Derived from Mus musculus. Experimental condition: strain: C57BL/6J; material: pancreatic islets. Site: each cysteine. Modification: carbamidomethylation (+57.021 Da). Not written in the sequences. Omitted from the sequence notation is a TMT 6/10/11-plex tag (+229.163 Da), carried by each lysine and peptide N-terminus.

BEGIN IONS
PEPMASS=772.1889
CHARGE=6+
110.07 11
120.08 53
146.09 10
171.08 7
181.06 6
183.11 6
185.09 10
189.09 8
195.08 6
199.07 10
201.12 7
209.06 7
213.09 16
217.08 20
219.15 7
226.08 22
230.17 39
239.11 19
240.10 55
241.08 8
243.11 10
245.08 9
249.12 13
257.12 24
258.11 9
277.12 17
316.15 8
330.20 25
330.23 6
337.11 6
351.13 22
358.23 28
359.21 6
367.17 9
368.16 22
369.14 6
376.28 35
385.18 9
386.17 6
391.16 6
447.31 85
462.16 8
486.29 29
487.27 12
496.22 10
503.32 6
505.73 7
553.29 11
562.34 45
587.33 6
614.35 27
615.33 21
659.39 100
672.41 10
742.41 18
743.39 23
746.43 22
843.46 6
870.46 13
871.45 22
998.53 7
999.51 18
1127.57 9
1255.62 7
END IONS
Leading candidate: unassigned
Observed mass: 4627.090 Da